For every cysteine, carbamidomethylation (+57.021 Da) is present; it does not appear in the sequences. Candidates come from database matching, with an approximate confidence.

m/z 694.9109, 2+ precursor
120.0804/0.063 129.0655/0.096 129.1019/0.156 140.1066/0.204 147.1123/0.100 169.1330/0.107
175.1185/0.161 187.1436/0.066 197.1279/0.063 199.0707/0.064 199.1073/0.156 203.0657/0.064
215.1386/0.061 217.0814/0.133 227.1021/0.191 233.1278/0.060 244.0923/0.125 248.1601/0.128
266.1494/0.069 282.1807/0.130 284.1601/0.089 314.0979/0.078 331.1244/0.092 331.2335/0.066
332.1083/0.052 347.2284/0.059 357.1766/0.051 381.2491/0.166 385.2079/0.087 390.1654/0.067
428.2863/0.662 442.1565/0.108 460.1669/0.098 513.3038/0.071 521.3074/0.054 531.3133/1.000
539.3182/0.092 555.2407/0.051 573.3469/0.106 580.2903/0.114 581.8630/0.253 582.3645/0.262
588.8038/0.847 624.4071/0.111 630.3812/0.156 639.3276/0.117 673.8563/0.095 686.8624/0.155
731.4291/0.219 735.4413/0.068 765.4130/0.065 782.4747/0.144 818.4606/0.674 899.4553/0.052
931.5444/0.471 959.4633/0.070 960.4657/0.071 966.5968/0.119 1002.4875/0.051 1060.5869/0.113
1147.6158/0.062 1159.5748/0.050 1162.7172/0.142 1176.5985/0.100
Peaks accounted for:
m/z 428.2863: y3
m/z 582.3645: y10++ 13C
m/z 581.8630: y10++
m/z 227.1021: b2
m/z 381.2491: int(PVK[+56.0262])
m/z 129.1019: y1-H2O
m/z 199.1073: a2
m/z 782.4747: y7
m/z 1162.7172: y10
m/z 966.5968: y8
m/z 624.4071: y5
m/z 573.3469: y10-NH3++
m/z 147.1123: y1
m/z 539.3182: int(PVK[+56.0262]SA)
m/z 331.2335: y2
m/z 765.4130: b7
Top candidate: PEPVK[+56.0262]SAPVPK[+56.0262]K (confidence 90%)
Modifications: propionylation on K5 and propionylation on K11; Formula: C65H109N15O18; Error: -0.2 ppm; Backbone bonds with an ion: 7 of 11; Protein's organism: Homo sapiens

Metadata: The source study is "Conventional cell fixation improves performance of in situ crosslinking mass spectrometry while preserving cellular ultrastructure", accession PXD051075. Species listed for the study: Escherichia coli and Homo sapiens. The sample: strain: A549; material: cells; treatment: 4% formaldehyde fixation; dose: 1 mM labeling reagent; time: 30 min labeling; medium: Ham's F-12K with 10% FBS. Proteins were cut into peptides with trypsin. Measured on Orbitrap Eclipse (HCD).